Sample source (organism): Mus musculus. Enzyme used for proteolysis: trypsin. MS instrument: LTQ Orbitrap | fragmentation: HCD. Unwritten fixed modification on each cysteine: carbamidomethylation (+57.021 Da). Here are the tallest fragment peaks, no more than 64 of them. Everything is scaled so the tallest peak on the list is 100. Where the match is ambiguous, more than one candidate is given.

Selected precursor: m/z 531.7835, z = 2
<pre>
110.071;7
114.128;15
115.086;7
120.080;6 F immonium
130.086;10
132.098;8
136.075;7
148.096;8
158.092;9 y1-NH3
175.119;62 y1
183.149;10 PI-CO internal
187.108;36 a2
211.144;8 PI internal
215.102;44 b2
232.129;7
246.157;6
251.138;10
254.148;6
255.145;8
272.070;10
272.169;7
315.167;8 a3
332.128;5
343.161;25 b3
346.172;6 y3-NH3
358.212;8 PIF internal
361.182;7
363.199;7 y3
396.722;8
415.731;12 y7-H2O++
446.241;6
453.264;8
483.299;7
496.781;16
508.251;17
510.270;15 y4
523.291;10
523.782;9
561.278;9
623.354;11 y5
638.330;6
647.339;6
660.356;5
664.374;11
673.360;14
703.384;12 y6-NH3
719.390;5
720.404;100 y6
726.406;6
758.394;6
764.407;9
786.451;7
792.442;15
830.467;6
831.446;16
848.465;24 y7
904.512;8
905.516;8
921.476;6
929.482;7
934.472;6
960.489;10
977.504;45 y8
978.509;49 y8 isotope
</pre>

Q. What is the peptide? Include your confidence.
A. [Dimethyl]-GEQPIFSTR (confidence 90%)

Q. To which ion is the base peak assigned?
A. What appears at m/z 720.404 is y6, namely the last 6 residues (PIFSTR), charge 1+.

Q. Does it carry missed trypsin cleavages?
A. No missed sites.